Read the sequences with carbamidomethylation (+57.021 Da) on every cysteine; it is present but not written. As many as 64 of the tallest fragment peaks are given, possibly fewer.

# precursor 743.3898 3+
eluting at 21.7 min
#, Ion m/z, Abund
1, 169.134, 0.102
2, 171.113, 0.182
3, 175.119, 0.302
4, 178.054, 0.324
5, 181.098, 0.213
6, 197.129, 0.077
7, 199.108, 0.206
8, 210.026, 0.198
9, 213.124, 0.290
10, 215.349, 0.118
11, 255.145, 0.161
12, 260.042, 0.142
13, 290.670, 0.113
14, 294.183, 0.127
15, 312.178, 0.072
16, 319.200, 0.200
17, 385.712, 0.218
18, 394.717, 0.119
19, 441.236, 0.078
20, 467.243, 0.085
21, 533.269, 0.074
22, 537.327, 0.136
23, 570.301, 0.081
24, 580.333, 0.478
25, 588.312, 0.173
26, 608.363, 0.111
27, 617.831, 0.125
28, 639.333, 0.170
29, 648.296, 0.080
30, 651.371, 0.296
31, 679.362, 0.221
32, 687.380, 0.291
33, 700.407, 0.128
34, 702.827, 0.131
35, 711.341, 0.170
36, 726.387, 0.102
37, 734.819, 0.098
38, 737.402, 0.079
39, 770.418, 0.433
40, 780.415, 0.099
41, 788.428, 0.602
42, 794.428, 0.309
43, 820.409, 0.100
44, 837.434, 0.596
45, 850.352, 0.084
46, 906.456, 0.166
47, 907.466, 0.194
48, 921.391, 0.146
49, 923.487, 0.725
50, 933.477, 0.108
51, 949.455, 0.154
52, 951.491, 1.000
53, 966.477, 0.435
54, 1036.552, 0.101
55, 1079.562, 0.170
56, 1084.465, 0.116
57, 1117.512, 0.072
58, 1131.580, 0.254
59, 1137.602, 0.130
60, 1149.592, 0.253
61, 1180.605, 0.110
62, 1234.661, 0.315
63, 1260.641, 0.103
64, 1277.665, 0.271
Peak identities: 175.119 -> y1, 312.178 -> y2, 580.333 -> y4, 290.670 -> y4^2, 651.371 -> y5, 780.415 -> y6, 837.434 -> y7, 966.477 -> y8, 1079.562 -> y9, 1180.605 -> y10, 1277.665 -> y11, 639.333 -> y11^2, 588.312 -> b6, 687.380 -> b7, 788.428 -> b8, 394.717 -> b8^2, 951.491 -> b9, 1149.592 -> b11, 820.409 -> y7-NH3, 949.455 -> y8-NH3, 1260.641 -> y11-NH3, 570.301 -> b6-H2O, 770.418 -> b8-H2O, 385.712 -> b8-H2O^2, 933.477 -> b9-H2O, 467.243 -> b9-H2O^2, 1131.580 -> b11-H2O, 171.113 -> int(PT-CO), 181.098 -> int(PT-H2O), 199.108 -> int(PT), 441.236 -> int(PTIE)
Interpretation: SRATATVTYPTIEGEAPK[+43.0058]HR (90%)
PTMs: carbamylation on K18; Chemical formula: C95H154N30O32; Error: +5.8 ppm; Explained intensity: 58%; Bonds covered: 13 of 19; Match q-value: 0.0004; Neutral mass: 2227.148 Da; Order not shown by the fragments: S1-T6, P17-K18

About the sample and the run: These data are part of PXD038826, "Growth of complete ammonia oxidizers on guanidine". Organism of origin: Candidatus Nitrospira inopinata. Proteomics of the comammox bacterium Nitrospira inopinata grown on guanidine or ammonium as sole substrate. The design compares protein expression between the two substrate treatments, with replicate cultures. Protease for the digest: trypsin. Spectra from Q Exactive HF, fragmentation method HCD.